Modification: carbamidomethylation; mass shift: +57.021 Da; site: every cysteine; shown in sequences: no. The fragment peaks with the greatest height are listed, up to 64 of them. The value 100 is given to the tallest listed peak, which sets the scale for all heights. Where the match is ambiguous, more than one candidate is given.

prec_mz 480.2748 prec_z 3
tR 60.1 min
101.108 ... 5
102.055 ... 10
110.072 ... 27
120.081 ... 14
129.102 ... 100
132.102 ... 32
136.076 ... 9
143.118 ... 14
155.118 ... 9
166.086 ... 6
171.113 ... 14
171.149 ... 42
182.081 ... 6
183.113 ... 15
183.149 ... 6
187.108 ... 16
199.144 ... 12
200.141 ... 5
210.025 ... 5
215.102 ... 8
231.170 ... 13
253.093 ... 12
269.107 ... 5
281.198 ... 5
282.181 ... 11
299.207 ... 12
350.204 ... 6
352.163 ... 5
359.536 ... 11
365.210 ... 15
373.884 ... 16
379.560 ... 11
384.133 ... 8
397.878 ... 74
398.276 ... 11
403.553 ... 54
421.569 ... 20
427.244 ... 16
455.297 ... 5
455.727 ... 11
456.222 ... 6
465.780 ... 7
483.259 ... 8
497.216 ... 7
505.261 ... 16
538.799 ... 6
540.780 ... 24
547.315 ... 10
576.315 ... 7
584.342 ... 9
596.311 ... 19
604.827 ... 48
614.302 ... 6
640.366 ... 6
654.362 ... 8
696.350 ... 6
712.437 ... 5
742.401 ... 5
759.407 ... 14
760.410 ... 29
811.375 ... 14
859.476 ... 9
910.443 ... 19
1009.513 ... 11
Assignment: KAVVGEKIMHDVI
Est. probability: 0.99
Monoisotopic mass: 1437.8014 Da
Matched intensity: 30%
Cleavages seen: 11 of 12
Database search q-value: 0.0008
Protein match: Syntaxin-binding protein 1 (STXBP1, P61764)
Location: 7-19
Peptide ends: one end was not made by the enzyme
Fragment assignments: a1 101.11, immonium E 102.06, immonium H 110.07, y1 132.10, b2-17 183.11, b2 200.14, y2 231.17, b3-18 281.20, b3-17 282.18, b3 299.21, internal HDV 352.16, internal MHD 384.13, b4 398.28, b5 455.30, y4 483.26, internal IMHD 497.22, b10-17(2+) 538.80, b10(2+) 547.32, b6 584.34, b11-17(2+) 596.31, b11(2+) 604.83, y5 614.30, b12(2+) 654.36, b7 712.44

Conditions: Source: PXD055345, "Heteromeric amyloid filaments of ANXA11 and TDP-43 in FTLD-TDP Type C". Sample from Homo sapiens. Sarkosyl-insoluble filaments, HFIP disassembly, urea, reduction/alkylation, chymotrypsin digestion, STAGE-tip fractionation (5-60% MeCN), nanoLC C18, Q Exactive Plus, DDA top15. Experimental condition: material: prefrontal cortex, sarkosyl-insoluble filament extract; clinical group: FTLD-TDP type C; extract: sarkosyl-insoluble, chymotrypsin digest; fraction: 3. Peptides were produced with chymotrypsin as the protease. The instrument was Q Exactive Plus, and the fragmentation method was HCD.